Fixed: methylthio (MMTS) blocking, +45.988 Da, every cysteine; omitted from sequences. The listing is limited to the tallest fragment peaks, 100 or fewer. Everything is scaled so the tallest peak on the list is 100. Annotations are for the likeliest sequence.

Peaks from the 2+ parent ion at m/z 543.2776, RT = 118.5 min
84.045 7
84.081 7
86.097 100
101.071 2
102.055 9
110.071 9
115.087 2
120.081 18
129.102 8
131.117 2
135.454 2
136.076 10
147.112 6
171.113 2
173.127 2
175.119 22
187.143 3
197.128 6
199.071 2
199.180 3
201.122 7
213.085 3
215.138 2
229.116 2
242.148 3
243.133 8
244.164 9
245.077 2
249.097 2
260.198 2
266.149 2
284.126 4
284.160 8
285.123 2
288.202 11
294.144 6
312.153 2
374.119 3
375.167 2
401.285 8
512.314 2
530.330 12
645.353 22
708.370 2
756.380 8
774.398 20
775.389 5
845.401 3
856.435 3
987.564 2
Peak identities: y1 (175.12) | y2 (288.20) | y3 (401.29) | y4 (530.33) | y5 (645.35) | y6 (774.40) | b2 (199.07) | b3 (312.15) | y4-H2O (512.31) | y6-H2O (756.38) | b3-H2O (294.14) | a1 (84.05) | a3 (284.16) | internal-SI-CO (173.13) | internal-SI (201.12) | internal-IE-CO (215.14) | internal-IE (243.13) | internal-ED (245.08) | internal-EDE (374.12) | immonium L/I (86.10) | immonium Q (101.07) | immonium E (102.06)
Best candidate: (-17.03)-QSIEDELIR (very strong)
Error: +0.5 ppm
Share of listed intensity explained: 68%
Bonds covered: 7 of 8
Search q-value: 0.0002
From protein: Sphingosine-1-phosphate lyase (DPL1, Q05567)
Organism: Saccharomyces cerevisiae
Measured neutral mass: 1084.541 Da
Order not fixed by the main ion series: Q1-S2

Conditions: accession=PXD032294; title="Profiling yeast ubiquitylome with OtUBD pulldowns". Species of origin: Saccharomyces cerevisiae. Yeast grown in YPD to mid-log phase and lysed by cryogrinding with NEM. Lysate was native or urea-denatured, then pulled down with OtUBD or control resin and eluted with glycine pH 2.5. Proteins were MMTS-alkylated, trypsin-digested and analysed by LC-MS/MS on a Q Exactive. Experimental condition: material: whole cell lysate, affinity pulldown eluate; medium: YPD; time: mid-exponential phase. Enzyme used for proteolysis: trypsin. The instrument was Q Exactive.